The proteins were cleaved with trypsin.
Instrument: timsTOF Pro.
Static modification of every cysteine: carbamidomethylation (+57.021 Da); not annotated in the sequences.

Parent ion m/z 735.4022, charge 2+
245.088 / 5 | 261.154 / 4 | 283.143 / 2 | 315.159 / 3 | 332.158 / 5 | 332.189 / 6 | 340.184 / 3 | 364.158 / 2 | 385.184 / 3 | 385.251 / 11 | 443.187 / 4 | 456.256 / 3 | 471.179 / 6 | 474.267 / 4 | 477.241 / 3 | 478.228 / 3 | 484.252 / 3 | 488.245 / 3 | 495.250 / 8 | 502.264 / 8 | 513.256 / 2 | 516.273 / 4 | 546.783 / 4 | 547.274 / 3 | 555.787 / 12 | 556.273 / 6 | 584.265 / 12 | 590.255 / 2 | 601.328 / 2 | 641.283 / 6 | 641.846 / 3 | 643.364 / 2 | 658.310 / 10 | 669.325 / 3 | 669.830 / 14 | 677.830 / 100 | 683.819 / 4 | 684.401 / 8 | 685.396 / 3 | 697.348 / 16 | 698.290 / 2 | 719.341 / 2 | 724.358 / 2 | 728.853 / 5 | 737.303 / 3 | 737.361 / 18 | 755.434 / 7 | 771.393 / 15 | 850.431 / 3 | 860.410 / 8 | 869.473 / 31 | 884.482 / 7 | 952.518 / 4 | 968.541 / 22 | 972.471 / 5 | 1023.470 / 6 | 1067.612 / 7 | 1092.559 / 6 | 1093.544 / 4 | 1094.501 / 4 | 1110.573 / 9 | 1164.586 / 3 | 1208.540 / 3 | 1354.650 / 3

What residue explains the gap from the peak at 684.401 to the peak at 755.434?
That is a gap of 71.033, so it matches alanine (A) (residue mass 71.037).

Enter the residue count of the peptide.
14 residues in total.

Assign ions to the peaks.
332.158 (internal TMV), 385.184 (b(4)-H2O+), 385.251 (y(3)+), 474.267 (a(5)+), 484.252 (b(5)-H2O+), 502.264 (b(5)+), 601.328 (b(6)+), 684.401 (y(6)+), 755.434 (y(7)+), 869.473 (y(8)+), 968.541 (y(9)+), 972.471 (b(10)+), 1067.612 (y(10)+), 1164.586 (b(12)-H2O+)

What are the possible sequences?
* IGTMVVNAEGIPIR | 99%

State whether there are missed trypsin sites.
Zero missed sites.

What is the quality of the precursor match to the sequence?
The error is -11.8 ppm, given a calculated m/z of 735.4109.

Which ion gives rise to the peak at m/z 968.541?
The ion observed at m/z 968.541 is y(9)+. It represents the last 9 residues (VNAEGIPIR), charge 1+.

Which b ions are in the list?
b5, b6 and b10.